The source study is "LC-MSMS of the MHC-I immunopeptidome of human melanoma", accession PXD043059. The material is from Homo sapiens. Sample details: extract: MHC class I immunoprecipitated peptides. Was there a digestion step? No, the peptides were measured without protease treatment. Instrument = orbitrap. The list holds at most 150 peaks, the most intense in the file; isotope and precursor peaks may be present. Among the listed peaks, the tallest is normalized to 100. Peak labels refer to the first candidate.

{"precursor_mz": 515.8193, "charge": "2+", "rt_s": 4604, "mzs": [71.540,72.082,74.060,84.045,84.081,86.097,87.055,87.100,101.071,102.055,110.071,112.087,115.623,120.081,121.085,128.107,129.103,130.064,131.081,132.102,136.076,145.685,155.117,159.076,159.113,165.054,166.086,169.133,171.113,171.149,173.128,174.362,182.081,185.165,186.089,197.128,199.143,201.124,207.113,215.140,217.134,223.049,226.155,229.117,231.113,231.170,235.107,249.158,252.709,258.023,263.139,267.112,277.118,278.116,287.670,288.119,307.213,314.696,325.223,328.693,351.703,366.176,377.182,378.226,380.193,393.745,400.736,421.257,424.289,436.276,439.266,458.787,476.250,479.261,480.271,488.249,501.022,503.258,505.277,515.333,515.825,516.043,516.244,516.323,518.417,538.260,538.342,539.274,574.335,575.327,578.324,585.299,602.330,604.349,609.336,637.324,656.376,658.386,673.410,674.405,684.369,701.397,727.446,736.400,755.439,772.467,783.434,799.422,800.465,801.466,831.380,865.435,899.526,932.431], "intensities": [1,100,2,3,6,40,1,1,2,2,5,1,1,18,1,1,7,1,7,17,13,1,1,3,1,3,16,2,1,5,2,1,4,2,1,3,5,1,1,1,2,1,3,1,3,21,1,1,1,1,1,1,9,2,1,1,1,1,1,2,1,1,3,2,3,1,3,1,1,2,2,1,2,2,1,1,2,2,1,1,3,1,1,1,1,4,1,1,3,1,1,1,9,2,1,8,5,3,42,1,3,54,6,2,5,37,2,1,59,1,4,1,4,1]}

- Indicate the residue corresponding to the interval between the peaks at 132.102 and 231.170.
  Gap 99.068: valine (V), residue mass 99.068.

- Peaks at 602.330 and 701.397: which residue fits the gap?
  Measured gap 99.067 versus residue mass 99.068: a match to valine (V).

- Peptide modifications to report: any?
  No modification to report.

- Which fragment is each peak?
  m/z 132.10: y1
m/z 231.17: y2
m/z 197.13: b2
m/z 325.22: b3
m/z 439.27: b4
m/z 602.33: b5
m/z 701.40: b6
m/z 800.47: b7
m/z 400.74: b7 2+
m/z 899.53: b8
m/z 307.21: b3-H2O
m/z 421.26: b4-H2O
m/z 585.30: b5-NH3
m/z 684.37: b6-NH3
m/z 783.43: b7-NH3
m/z 169.13: a2
m/z 574.34: a5
m/z 772.47: a7
m/z 171.15: int(VV-CO)
m/z 199.14: int(VV)
m/z 226.16: int(PK)
m/z 263.14: int(YV)
m/z 377.18: int(NYV)
m/z 476.25: int(NYVV)
m/z 503.26: int(PKNY)
m/z 505.28: int(KNYV)
m/z 72.08: immonium V
m/z 84.08: immonium K-NH3
m/z 86.10: immonium L/I
m/z 87.06: immonium N
m/z 136.08: immonium Y
m/z 87.10: immonium L/I 13C
m/z 801.47: b7 13C

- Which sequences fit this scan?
  1) VPKNYVVVL | 99%